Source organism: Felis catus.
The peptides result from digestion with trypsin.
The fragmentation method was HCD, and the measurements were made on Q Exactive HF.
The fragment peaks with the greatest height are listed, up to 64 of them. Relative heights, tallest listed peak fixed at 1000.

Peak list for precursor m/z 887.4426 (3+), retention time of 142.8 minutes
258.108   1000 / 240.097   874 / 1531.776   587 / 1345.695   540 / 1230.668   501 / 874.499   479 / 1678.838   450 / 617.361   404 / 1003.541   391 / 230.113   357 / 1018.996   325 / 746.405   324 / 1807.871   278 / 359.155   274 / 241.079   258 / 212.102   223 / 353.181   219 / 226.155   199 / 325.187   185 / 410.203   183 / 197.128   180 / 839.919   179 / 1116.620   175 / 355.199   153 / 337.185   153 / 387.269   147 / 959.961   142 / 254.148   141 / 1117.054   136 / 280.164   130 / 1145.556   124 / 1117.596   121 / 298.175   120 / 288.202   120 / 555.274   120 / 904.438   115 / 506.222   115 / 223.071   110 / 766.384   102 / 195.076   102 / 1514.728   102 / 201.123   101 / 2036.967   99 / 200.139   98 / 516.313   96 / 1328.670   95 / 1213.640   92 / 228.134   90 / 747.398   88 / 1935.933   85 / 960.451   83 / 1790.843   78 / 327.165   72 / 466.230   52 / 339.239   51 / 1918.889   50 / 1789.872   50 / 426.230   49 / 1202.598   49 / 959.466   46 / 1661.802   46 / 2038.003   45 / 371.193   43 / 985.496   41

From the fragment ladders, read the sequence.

A neutral mass of 2659.306 Da follows from the precursor at m/z 887.4426 with charge 3+.

Stepping through the y ions from the C-terminus, beginning from water plus a proton (19.018):
y2 288.202: +269.184 = perhaps L/I + R (order unknown)
y3 387.269: +99.067 = V
y4 516.313: +129.044 = E
y5 617.361: +101.048 = T
y6 746.405: +129.044 = E
y7 874.499: +128.094 = K
y8 1003.541: +129.042 = E
y9 1116.620: +113.079 = L/I
y10 1230.668: +114.048 = N
y11 1345.695: +115.027 = D
y12 1531.776: +186.081 = W
y13 1678.838: +147.062 = F
y14 1807.871: +129.033 = E
y15 1935.933: +128.062 = Q
y16 2036.967: +101.034 = T
The gap from the last y ion to the whole peptide (MH+) is 623.35, which corresponds to a gap of unknown composition

b ladder (N-terminus first), start = proton (1.007):
b2 258.108: +257.101 = perhaps A + W, or C(+57.02) + P, or E + Q (order unknown)
b3 371.193: +113.085 = L/I

Across the two ladders, b 371.193 to the complement of y 2036.967: 253.16 = perhaps P + R (order unknown)

That gives [257.101 Da]L[253.16 Da]TQEFWDNLEKETEV[269.184 Da]; these steps do not settle the rest. Any L could be I.

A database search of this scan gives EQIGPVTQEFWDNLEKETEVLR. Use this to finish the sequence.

EQ weighs 257.101, for the gap of 257.101.
GPV weighs 253.143, for the gap of 253.16.
LR weighs 269.185, for the gap of 269.184.
The whole peptide comes to 2659.313 Da, against 2659.306 measured.

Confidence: near certain, 99%
Annotation: y2 (288.202); y3 (387.269); y4 (516.313); y5 (617.361); y6 (746.405); y7 (874.499); y8 (1003.541); y9 (1116.620); y10 (1230.668); y11 (1345.695); y12 (1531.776); y12^2+ (766.384); y13 (1678.838); y13^2+ (839.919); y14 (1807.871); y14^2+ (904.438); y15 (1935.933); y16 (2036.967); y16^2+ (1018.996); y18^2+ (1117.054); y19^2+ (1145.556); b2 (258.108); b3 (371.193); y10-NH3 (1213.640); y11-NH3 (1328.670); y12-NH3 (1514.728); y13-NH3 (1661.802); y14-H2O (1789.872); y14-NH3 (1790.843); y15-NH3 (1918.889); y15-H2O^2+ (959.466); y15-NH3^2+ (959.961); b2-H2O (240.097); b2-NH3 (241.079); b3-H2O (353.181); b4-H2O (410.203); a2 (230.113); int. PV (197.128); int. NL-CO (200.139); int. VT (201.123); int. NL (228.134); int. GPV (254.148); int. PVT-H2O (280.164); int. PVT (298.175); int. GPVT (355.199); int. TQE (359.155); int. PVTQ (426.230); int. TQEF (506.222); int. PVTQE (555.274)